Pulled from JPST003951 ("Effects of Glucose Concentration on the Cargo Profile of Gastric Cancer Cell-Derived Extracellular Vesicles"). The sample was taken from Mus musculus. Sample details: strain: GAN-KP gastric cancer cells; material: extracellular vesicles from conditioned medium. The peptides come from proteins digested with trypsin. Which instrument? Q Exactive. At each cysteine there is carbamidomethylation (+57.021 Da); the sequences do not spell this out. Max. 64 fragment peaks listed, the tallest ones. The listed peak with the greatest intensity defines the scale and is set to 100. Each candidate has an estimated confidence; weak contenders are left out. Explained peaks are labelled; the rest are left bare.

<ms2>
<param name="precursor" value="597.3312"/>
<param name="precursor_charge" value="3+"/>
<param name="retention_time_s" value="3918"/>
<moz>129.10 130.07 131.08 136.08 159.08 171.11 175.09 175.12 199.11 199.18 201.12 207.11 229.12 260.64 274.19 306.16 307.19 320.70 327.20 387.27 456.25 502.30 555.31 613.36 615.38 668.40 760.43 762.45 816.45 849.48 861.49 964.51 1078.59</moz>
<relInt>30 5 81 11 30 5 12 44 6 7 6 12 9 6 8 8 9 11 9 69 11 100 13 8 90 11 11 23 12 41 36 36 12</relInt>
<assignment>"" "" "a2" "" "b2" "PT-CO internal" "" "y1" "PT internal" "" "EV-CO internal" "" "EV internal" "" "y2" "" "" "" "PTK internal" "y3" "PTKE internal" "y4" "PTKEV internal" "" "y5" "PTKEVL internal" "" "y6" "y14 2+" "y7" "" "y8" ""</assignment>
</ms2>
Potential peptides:
1) SAPTKEVLDSFLDLVR	confident
Modified residues: none
Elemental formula: C80H132N20O26
Calculated mass: 1788.9622 Da
Error: +5.4 ppm
Share of listed intensity explained: 77%
Protein: Amino acid transporter (Slc1a5, Q5U647)
Protein positions: 177-192
Protein's organism: Mus musculus
Order not fixed by the main ion series: S1-A2, P3-L8